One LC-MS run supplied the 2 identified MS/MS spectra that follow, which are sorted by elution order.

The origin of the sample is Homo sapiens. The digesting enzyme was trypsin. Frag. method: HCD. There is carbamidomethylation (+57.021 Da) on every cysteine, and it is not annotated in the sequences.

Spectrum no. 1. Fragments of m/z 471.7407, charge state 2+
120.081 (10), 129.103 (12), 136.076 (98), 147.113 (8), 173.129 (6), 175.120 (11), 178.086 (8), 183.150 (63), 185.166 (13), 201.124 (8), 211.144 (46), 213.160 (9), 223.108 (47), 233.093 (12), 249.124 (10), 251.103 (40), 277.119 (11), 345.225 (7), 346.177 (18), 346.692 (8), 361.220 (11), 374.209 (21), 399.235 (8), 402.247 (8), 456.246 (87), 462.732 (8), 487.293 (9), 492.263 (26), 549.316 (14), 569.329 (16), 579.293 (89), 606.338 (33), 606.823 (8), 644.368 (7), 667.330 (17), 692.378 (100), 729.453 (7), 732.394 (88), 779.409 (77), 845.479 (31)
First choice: YSLSMSVR
How sure: 0.99
Next best: n/a
Error: +3.0 ppm
Share of listed intensity explained: 50%
Protein match: Trafficking protein particle complex subunit 8 (TRAPPC8, Q9Y2L5)
Species: Homo sapiens
Assigned peaks: 175.120 -> y1; 361.220 -> y3; 492.263 -> y4; 579.293 -> y5; 692.378 -> y6; 346.692 -> y6^2; 779.409 -> y7; 251.103 -> b2; 233.093 -> b2-H2O; 346.177 -> b3-H2O; 223.108 -> a2; 462.732 -> p-H2O^2; 173.129 -> internal-SL-CO; 201.124 -> internal-SL; 136.076 -> Y immonium
Likely also present: PLYLPPDK, 2+, precursor 471.77. Ions: 147.113 -> y1; 211.144 -> b2; 374.209 -> b3; 456.246 -> y4; 487.293 -> b4; 569.329 -> y5; 732.394 -> y6; 845.479 -> y7

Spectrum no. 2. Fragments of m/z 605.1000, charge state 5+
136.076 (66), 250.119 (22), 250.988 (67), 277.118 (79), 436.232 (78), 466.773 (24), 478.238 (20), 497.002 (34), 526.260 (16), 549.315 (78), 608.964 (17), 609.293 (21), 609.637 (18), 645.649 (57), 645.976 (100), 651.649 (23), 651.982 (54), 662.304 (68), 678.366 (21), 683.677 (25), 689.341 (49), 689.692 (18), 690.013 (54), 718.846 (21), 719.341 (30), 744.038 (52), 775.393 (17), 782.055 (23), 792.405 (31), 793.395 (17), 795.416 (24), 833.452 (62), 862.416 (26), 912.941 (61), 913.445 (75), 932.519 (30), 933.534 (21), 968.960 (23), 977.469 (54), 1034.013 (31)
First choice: HLGQIENYLQ[Deamidated]TSSLLASDHHLTEEER
How sure: 0.85
Next best: HLGQIENYLQTSSLLASDHHLTEEER selected as M+1 (confidence 0.05)
Error: +5.3 ppm
Share of listed intensity explained: 54%
Protein match: Trafficking protein particle complex subunit 10 (TRAPPC10, P48553)
Species: Homo sapiens
Assigned peaks (best match): 913.445 -> y7; 662.304 -> y11^2; 718.846 -> y12^2; 775.393 -> y13^2; 862.416 -> y15^2; 912.941 -> y16^2; 608.964 -> y16^3; 977.469 -> y17^2; 651.982 -> y17^3; 1034.013 -> y18^2; 744.038 -> y19^3; 782.055 -> y20^3; 436.232 -> b4; 549.315 -> b5; 678.366 -> b6; 792.405 -> b7; 478.238 -> b8^2; 793.395 -> b14^2; 968.960 -> y17-NH3^2; 526.260 -> b9-NH3^2; 136.076 -> Y immonium; 609.293 -> y16^3+i